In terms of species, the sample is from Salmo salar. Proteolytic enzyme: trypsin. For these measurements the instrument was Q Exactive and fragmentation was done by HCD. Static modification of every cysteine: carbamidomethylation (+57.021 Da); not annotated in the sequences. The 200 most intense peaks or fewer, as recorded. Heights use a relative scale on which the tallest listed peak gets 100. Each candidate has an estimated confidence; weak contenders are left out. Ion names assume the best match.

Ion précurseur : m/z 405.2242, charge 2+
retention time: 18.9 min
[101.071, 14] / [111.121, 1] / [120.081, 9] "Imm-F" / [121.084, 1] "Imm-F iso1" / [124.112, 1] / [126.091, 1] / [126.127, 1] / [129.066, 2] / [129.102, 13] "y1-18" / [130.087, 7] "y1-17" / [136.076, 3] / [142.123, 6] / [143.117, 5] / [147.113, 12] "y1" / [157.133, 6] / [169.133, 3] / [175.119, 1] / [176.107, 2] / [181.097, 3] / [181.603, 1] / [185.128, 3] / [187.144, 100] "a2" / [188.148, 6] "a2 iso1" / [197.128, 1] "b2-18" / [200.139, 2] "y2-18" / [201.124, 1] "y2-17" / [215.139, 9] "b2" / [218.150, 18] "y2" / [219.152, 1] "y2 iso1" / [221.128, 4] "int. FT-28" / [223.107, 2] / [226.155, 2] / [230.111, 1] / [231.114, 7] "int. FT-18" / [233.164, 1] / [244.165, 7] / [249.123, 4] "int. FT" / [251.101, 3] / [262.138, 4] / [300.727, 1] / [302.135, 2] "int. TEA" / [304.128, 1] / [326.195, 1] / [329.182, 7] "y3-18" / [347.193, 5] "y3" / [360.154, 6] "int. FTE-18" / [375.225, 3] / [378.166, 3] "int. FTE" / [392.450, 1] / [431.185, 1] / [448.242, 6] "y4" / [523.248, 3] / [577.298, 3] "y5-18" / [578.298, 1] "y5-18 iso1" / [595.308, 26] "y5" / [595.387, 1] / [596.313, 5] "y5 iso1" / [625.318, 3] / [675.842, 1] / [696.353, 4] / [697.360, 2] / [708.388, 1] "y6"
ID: TIFTEAK
Confidence in the match: confident
Modifications: none
Formula: C37H60N8O12
Theoretical neutral mass: 808.4331 Da
Error: +1.0 ppm
Matched intensity: 73%
Cleavages seen: 6 of 6
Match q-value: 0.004
Order taken from the database: none